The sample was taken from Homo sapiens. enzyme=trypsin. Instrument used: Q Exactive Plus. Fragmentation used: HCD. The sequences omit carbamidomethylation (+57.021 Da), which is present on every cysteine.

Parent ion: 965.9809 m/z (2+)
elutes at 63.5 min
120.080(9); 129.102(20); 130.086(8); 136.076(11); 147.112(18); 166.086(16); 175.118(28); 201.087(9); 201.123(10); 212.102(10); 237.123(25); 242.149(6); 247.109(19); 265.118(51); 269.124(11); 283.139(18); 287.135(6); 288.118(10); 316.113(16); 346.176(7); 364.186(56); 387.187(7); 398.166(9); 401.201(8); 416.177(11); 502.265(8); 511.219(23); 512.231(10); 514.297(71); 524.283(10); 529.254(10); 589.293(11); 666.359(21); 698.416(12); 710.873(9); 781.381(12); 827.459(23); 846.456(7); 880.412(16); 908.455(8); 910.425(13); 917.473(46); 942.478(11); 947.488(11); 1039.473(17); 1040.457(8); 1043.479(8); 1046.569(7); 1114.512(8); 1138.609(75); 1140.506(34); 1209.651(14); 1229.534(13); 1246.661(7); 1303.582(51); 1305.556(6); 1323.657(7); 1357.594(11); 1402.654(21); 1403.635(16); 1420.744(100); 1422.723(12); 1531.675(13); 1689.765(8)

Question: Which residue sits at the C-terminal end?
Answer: It is arginine (R).

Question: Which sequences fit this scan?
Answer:
  TYVM(+15.99)PNAPVDEAIPLER: secure

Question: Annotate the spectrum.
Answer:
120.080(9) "n/a"; 129.102(20) "n/a"; 130.086(8) "n/a"; 136.076(11) "immonium Y"; 147.112(18) "n/a"; 166.086(16) "n/a"; 175.118(28) "y1+"; 201.087(9) "int EA"; 201.123(10) "n/a"; 212.102(10) "int PN"; 237.123(25) "a2+"; 242.149(6) "n/a"; 247.109(19) "b2-H2O+"; 265.118(51) "b2+"; 269.124(11) "n/a"; 283.139(18) "int PNA"; 287.135(6) "y2-NH3+"; 288.118(10) "n/a"; 316.113(16) "int DEA"; 346.176(7) "b3-H2O+"; 364.186(56) "b3+"; 387.187(7) "n/a"; 398.166(9) "n/a"; 401.201(8) "n/a"; 416.177(11) "n/a"; 502.265(8) "n/a"; 511.219(23) "b4+"; 512.231(10) "int PVDEA"; 514.297(71) "y4+"; 524.283(10) "n/a"; 529.254(10) "n/a"; 589.293(11) "n/a"; 666.359(21) "n/a"; 698.416(12) "y6+"; 710.873(9) "y13++"; 781.381(12) "n/a"; 827.459(23) "y7+"; 846.456(7) "n/a"; 880.412(16) "n/a"; 908.455(8) "n/a"; 910.425(13) "n/a"; 917.473(46) "n/a"; 942.478(11) "y8+"; 947.488(11) "n/a"; 1039.473(17) "n/a"; 1040.457(8) "n/a"; 1043.479(8) "n/a"; 1046.569(7) "n/a"; 1114.512(8) "n/a"; 1138.609(75) "y10+"; 1140.506(34) "n/a"; 1209.651(14) "y11+"; 1229.534(13) "n/a"; 1246.661(7) "n/a"; 1303.582(51) "n/a"; 1305.556(6) "n/a"; 1323.657(7) "n/a"; 1357.594(11) "n/a"; 1402.654(21) "n/a"; 1403.635(16) "n/a"; 1420.744(100) "y13+"; 1422.723(12) "n/a"; 1531.675(13) "n/a"; 1689.765(8) "n/a"
Likely also present: GAISAEVYTEEDAASYVR (2+), giving b3+ 242.149, y4+ 524.283, y6+ 666.359, y7+ 781.381, y8+ 910.425, y9+ 1039.473, y11+ 1303.582, y15+ 1689.765